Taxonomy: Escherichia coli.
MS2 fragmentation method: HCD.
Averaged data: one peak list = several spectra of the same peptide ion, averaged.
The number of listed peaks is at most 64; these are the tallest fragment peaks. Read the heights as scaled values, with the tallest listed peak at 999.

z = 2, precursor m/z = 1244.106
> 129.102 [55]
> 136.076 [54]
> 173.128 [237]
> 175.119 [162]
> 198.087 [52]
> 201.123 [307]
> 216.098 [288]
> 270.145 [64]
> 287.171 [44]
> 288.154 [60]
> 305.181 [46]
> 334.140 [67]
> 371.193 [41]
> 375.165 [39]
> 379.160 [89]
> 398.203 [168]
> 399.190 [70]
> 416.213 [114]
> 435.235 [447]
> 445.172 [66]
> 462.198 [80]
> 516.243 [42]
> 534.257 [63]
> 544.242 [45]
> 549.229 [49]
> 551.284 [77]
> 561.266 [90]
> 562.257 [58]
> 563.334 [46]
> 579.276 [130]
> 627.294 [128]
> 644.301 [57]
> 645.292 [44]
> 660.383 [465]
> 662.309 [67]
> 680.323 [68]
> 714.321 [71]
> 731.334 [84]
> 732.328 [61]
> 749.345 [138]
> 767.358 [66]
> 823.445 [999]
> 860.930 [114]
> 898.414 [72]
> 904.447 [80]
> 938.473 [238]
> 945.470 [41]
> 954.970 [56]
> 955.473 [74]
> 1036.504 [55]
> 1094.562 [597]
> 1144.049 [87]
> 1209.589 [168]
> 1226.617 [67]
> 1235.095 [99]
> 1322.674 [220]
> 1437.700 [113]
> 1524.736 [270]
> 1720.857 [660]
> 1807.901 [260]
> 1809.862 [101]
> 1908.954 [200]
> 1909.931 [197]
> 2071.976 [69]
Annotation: [(175.119, "y1"), (435.235, "y3"), (563.334, "y4"), (660.383, "y5"), (823.445, "y6"), (938.473, "y7"), (1094.562, "y9"), (1209.589, "y10"), (1322.674, "y11"), (1437.700, "y12"), (1524.736, "y13"), (1720.857, "y15"), (860.930, "y15^2+"), (1807.901, "y16"), (904.447, "y16^2+"), (954.970, "y17^2+"), (1036.504, "y18^2+"), (1144.049, "y20^2+"), (201.123, "b2"), (288.154, "b3"), (416.213, "b4"), (579.276, "b5"), (680.323, "b6"), (767.358, "b7"), (270.145, "b3-H2O"), (398.203, "b4-H2O"), (399.190, "b4-NH3"), (561.266, "b5-H2O"), (662.309, "b6-H2O"), (749.345, "b7-H2O"), (945.470, "b9-H2O"), (173.128, "a2"), (551.284, "a5"), (1235.095, "p-H2O^2+"), (198.087, "int SQ-H2O"), (216.098, "int SQ"), (371.193, "int SPVS"), (379.160, "int SQY"), (627.294, "int PVSDLD"), (136.076, "imm. Y"), (955.473, "y17^2+ iso1")]
Sequence: SLSQYTSPVSDLDGVDYPKPYR
Confidence: 0.99
Mods: none | Molecular formula: C111H167N27O38 | Intensity explained: 82% | Backbone bonds with an ion: 17 of 21 | Protein's organism: Escherichia coli | Order not fixed by the main ion series: S1-L2, P8-V9, G14-V15, P20-Y21